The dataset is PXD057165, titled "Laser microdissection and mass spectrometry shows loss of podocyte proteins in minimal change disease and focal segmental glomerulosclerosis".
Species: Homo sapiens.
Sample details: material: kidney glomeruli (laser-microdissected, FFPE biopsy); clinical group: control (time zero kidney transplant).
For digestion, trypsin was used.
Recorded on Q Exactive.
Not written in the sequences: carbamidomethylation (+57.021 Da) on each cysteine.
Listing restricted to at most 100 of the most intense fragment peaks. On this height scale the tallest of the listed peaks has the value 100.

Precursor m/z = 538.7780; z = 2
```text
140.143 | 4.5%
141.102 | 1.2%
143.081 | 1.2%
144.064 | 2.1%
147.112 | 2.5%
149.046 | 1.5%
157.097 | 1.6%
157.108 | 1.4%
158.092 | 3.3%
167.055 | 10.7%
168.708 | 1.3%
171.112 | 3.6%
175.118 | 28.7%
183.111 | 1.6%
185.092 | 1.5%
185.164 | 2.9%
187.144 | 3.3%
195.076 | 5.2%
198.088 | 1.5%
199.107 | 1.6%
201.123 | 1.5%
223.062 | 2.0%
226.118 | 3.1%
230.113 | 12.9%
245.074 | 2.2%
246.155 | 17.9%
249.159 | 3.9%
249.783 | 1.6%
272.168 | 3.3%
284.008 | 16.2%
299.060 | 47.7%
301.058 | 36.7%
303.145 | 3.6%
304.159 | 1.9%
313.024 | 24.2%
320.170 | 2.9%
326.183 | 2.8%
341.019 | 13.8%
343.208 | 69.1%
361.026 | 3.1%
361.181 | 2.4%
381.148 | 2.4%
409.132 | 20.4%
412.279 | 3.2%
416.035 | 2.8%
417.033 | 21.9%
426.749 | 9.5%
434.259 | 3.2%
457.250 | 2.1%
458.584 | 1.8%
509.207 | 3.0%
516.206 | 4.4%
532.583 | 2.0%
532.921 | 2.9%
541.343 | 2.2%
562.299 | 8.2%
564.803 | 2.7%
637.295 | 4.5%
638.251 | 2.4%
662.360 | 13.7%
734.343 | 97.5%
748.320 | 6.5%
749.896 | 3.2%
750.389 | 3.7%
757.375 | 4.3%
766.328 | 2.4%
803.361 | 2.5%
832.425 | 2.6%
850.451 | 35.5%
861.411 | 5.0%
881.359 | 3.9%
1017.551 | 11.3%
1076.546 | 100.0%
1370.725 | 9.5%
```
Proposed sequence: YRLEGDPAR (firm, 99%)
Intensity explained: 45%
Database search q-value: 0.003
Source protein: Nephrin (NPHS1, O60500)
Residues: 83-91
Protein's organism: Homo sapiens
Residues the ladder does not order: Y1-R2, L3-E4, G5-D6
Assignments: y1-H2O at 157.108, y1-NH3 at 158.092, y1 at 175.118, y2 at 246.155, b2-NH3 at 303.145, b2 at 320.170, y3-NH3 at 326.183, y3 at 343.208, b4 at 562.299, b6 at 734.343, y7 at 757.375, prec at 1076.546